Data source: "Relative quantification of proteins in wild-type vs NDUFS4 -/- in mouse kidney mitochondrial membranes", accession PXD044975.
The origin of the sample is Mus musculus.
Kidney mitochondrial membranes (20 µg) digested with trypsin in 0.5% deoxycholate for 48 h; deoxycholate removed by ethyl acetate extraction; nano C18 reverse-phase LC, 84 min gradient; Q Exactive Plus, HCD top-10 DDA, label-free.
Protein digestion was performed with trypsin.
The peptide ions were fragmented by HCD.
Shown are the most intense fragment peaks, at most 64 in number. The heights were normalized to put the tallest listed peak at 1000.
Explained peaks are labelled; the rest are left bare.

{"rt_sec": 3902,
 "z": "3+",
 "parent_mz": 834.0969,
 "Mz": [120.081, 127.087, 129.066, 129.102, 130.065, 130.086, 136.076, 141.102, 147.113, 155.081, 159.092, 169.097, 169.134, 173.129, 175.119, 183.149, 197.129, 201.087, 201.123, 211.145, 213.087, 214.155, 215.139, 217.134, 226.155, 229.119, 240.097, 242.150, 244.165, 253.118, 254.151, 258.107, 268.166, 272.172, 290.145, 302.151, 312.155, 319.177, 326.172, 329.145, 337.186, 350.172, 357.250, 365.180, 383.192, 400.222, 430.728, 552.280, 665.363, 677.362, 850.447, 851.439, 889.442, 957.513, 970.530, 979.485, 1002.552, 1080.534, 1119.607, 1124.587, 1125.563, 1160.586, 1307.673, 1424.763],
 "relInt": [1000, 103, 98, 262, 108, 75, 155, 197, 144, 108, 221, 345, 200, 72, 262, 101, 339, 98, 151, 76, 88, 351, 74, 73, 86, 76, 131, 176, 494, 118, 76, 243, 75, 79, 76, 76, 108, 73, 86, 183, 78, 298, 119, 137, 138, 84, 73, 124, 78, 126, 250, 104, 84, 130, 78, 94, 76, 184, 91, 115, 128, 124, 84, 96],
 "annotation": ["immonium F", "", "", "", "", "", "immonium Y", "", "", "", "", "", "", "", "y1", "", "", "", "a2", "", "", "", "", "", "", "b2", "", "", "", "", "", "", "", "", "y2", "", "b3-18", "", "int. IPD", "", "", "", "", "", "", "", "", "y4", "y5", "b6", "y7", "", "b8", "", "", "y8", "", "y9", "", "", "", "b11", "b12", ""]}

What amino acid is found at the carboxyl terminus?
The residue is arginine (R).

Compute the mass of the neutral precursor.
2499.269 Da, found by subtracting 1.00728 from the m/z and multiplying the difference by 3.

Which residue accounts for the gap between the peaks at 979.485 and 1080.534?
Observed difference: 101.049. Matching residue: threonine (T). Residue mass: 101.048.

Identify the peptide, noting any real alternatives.
DITHPIPDLTGFITEGQIYVDR
Estimated confidence: 0.99

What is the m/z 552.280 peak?
The peak at m/z 552.280 comes from y4, that is, the last 4 residues (YVDR), charge 1+.